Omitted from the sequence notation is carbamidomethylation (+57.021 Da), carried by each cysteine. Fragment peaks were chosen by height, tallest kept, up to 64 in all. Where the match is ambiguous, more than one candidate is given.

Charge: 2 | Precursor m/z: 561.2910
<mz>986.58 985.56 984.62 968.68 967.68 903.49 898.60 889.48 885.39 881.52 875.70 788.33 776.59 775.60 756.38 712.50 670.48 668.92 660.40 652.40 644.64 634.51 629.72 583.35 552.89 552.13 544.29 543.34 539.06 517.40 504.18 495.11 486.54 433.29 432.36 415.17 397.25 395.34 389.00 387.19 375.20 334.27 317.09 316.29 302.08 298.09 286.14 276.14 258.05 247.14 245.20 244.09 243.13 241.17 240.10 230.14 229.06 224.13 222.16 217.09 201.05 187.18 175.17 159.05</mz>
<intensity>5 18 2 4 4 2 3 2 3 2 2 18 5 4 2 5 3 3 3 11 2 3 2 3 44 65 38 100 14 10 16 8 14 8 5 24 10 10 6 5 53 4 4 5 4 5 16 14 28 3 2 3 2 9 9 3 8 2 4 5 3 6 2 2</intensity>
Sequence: K(+8.01)SGEEIK(+8.01)SNN (0.99)
Precursor error: -1.8 ppm
Bond coverage: 6 of 9
From protein: Large ribosomal subunit protein uL24 (rplX, A6QJ81)
Protein's organism: Staphylococcus aureus
Measured neutral mass: 1120.567 Da
Order taken from the database: G3-E5
Explained peaks:
y2 247.14
y3 334.27
y5 583.35
y9 985.56
b2 224.13
b5 539.06
b6 652.40
b7 788.33
y2-H2O 229.06
parent-H2O²⁺ 552.13
y9 M+1 986.58

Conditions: Organism(s): Staphylococcus aureus subsp. aureus str. Newman. Recorded for this sample: strain: Newman; material: cells; medium: chemically defined medium without methionine; treatment: methionine addition after methionine deprivation; dose: 10 mM methionine. Proteins were cut into peptides with trypsin. Expect fragment mass errors of up to 0.5 m/z.